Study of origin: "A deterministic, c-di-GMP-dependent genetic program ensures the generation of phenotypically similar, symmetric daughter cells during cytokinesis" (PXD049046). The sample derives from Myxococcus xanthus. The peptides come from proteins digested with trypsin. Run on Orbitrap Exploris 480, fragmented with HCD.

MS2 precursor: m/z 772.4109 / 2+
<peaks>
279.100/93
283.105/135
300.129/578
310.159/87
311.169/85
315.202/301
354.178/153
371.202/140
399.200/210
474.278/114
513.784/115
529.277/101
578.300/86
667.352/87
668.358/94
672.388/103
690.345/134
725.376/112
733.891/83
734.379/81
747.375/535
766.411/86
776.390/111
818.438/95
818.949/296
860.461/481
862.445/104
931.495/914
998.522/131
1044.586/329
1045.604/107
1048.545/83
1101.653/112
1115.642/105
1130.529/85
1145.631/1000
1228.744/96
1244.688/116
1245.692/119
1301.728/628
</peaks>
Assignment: NQGVTIALGTDWLR 0.90
Modifications: none
Monoisotopic mass: 1542.8154 Da
Error: -5.3 ppm
Matched intensity: 67%
Bond coverage: 9 of 13
Neutral mass: 1542.807 Da
Order taken from the database: N1-Q2, T10-D11, W12-R14
Fragment annotation:
474.278  y3
690.345  y5
747.375  y6
860.461  y7
931.495  y8
1044.586  y9
1145.631  y10
1244.688  y11
1301.728  y12
300.129  b3
399.200  b4
513.784  y9-H2O++
283.105  b3-NH3
667.352  b7-NH3
371.202  a4
1245.692  y11 M+1